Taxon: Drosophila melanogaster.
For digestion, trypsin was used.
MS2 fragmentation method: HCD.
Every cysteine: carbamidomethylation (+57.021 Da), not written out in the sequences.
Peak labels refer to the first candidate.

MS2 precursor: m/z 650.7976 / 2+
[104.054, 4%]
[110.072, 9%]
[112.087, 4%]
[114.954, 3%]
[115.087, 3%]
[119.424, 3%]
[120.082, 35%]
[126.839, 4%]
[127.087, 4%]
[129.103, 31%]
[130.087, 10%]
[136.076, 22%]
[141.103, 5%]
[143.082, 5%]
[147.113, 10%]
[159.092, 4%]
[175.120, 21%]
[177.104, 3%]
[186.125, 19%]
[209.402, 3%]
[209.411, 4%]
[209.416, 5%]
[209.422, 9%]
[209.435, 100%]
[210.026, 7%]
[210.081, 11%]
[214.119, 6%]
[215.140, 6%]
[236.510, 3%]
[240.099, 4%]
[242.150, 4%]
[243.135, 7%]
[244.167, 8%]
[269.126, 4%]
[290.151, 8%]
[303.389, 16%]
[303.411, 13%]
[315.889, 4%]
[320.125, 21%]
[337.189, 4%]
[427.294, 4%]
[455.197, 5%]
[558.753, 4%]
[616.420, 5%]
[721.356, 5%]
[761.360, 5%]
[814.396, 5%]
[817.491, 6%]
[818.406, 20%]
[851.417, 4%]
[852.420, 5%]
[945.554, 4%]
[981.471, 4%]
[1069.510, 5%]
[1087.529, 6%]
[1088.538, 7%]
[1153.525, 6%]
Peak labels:
m/z 147.113: y1
m/z 244.167: y2
m/z 721.356: y6
m/z 818.406: y7
m/z 981.471: y8
m/z 1153.525: y10
m/z 320.125: b3
m/z 129.103: y1-H2O
m/z 130.087: y1-NH3
m/z 177.104: a2
m/z 120.082: imm(F)
m/z 136.076: imm(Y)
Plausible peptides:
#1 FGDYPAEYNPK 99%
PTMs: none; Formula: C61H81N13O19; Monoisotopic mass: 1299.5772 Da; Termini: one end was not made by the enzyme